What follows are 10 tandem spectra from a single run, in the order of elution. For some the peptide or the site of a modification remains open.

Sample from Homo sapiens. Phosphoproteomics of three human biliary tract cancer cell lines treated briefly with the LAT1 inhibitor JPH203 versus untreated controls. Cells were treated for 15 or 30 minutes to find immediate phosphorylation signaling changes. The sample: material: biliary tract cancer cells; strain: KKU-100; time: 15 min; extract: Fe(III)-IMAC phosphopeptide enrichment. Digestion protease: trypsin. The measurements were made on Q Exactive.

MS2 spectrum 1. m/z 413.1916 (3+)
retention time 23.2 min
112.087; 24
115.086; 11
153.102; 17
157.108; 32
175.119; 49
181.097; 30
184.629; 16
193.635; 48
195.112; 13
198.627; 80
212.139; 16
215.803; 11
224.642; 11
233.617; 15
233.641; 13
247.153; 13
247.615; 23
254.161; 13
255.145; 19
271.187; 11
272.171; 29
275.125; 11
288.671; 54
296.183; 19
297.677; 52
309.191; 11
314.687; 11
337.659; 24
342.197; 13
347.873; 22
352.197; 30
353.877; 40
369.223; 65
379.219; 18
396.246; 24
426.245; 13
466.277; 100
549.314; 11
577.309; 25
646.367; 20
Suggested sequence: no reliable match

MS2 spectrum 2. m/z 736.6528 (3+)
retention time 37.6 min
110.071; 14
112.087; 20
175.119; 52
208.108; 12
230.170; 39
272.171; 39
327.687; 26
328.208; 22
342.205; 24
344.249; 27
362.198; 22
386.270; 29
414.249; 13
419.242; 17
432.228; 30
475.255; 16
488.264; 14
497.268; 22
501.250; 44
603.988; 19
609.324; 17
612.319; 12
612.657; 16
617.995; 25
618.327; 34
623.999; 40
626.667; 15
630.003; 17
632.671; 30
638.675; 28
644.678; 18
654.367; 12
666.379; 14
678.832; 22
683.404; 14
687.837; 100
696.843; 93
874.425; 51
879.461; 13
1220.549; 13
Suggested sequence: none found

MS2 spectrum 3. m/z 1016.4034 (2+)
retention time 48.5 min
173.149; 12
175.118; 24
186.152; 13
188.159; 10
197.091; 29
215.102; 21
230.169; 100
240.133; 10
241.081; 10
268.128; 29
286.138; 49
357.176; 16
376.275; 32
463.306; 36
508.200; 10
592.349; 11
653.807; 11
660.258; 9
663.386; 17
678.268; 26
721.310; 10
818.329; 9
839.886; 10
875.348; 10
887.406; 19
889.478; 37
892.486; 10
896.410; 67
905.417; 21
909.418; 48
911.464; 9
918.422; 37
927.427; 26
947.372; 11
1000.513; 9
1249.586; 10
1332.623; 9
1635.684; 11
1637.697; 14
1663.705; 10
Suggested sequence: [TMT6plex]-AEC[Carbamidomethyl]S[Phospho]QC[Carbamidomethyl]S[Phospho]NNESK[TMT6plex] (0.40) / something unlisted (0.60)
Fragment annotation:
173.149; 12 = unknown
175.118; 24 = unknown
186.152; 13 = unknown
188.159; 10 = unknown
197.091; 29 = unknown
215.102; 21 = unknown
230.169; 100 = tag ion
240.133; 10 = unknown
241.081; 10 = unknown
268.128; 29 = unknown
286.138; 49 = unknown
357.176; 16 = unknown
376.275; 32 = y1
463.306; 36 = y2
508.200; 10 = unknown
592.349; 11 = y3
653.807; 11 = unknown
660.258; 9 = unknown
663.386; 17 = unknown
678.268; 26 = unknown
721.310; 10 = unknown
818.329; 9 = unknown
839.886; 10 = unknown
875.348; 10 = unknown
887.406; 19 = unknown
889.478; 37 = unknown
892.486; 10 = unknown
896.410; 67 = unknown
905.417; 21 = unknown
909.418; 48 = unknown
911.464; 9 = unknown
918.422; 37 = unknown
927.427; 26 = unknown
947.372; 11 = unknown
1000.513; 9 = unknown
1249.586; 10 = unknown
1332.623; 9 = unknown
1635.684; 11 = unknown
1637.697; 14 = unknown
1663.705; 10 = unknown

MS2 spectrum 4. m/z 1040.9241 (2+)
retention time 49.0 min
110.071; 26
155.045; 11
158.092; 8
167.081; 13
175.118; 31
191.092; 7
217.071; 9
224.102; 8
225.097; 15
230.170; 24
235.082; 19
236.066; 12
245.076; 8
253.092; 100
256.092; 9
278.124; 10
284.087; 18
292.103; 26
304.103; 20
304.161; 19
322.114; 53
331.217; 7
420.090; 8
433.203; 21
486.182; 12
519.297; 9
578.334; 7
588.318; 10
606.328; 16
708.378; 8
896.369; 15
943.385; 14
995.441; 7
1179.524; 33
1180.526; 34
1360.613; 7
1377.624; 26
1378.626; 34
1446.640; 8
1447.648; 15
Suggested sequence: unassigned

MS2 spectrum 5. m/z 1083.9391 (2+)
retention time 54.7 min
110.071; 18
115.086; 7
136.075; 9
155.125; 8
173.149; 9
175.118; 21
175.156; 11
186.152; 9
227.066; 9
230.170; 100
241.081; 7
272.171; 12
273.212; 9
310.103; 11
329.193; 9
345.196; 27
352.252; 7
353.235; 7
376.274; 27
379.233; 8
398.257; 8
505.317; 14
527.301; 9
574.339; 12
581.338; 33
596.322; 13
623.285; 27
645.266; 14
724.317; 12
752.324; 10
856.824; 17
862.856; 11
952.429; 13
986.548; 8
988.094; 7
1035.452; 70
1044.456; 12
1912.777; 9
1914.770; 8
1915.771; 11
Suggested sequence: unidentified

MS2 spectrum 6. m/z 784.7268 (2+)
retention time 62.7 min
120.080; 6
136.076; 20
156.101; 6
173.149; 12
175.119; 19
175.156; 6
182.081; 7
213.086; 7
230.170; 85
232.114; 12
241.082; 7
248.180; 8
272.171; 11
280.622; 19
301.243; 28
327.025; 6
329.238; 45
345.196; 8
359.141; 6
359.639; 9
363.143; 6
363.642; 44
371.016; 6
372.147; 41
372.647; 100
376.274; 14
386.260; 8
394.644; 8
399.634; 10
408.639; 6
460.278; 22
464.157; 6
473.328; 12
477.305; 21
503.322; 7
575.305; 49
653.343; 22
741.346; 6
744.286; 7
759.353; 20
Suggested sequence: unidentified

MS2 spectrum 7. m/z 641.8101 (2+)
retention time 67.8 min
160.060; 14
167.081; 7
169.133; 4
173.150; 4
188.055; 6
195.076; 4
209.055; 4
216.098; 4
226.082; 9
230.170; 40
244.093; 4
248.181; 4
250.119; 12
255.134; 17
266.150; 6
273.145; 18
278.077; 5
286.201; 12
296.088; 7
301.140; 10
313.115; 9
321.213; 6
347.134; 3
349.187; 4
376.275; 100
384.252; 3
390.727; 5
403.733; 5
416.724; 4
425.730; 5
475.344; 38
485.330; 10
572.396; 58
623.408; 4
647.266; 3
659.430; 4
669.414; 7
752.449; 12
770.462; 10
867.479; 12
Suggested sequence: not identified

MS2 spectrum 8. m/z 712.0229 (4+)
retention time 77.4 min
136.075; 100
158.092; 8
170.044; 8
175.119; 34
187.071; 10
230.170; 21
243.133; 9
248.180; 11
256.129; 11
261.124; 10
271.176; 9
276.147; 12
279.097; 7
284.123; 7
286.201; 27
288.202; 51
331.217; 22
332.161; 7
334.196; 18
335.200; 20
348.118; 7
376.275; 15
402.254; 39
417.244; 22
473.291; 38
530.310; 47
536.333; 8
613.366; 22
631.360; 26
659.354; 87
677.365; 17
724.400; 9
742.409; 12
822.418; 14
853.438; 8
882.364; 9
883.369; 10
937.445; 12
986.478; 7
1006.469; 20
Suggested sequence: no peptide assigned

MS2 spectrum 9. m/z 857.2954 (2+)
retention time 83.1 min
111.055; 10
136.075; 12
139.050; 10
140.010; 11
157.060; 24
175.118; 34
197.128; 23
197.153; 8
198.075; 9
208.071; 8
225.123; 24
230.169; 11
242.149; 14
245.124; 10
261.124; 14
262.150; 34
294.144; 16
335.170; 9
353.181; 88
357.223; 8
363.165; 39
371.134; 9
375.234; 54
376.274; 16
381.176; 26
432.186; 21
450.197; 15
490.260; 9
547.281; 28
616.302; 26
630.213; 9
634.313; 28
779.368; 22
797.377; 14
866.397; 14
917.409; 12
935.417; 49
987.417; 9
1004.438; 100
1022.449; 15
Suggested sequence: no confident match

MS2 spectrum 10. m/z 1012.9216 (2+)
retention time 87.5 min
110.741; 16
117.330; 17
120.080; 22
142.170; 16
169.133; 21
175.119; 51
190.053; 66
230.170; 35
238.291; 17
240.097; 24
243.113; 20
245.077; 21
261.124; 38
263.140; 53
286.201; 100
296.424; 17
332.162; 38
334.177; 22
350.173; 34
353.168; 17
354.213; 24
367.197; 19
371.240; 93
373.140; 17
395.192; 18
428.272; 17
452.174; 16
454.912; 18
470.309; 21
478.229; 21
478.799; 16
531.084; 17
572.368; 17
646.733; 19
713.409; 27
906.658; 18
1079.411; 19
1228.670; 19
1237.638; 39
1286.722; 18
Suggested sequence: [Acetyl]-M[Oxidation]EDEQPDS[Phospho]LEGWVPVR (0.55) / something unlisted (0.45)
Fragment annotation:
110.741; 16 = unknown
117.330; 17 = unknown
120.080; 22 = unknown
142.170; 16 = unknown
169.133; 21 = unknown
175.119; 51 = y1
190.053; 66 = b1
230.170; 35 = unknown
238.291; 17 = unknown
240.097; 24 = unknown
243.113; 20 = unknown
245.077; 21 = unknown
261.124; 38 = unknown
263.140; 53 = unknown
286.201; 100 = unknown
296.424; 17 = unknown
332.162; 38 = unknown
334.177; 22 = unknown
350.173; 34 = unknown
353.168; 17 = unknown
354.213; 24 = y3-NH3
367.197; 19 = unknown
371.240; 93 = y3
373.140; 17 = unknown
395.192; 18 = unknown
428.272; 17 = unknown
452.174; 16 = unknown
454.912; 18 = unknown
470.309; 21 = y4
478.229; 21 = unknown
478.799; 16 = unknown
531.084; 17 = unknown
572.368; 17 = unknown
646.733; 19 = unknown
713.409; 27 = y6
906.658; 18 = unknown
1079.411; 19 = unknown
1228.670; 19 = unknown
1237.638; 39 = unknown
1286.722; 18 = unknown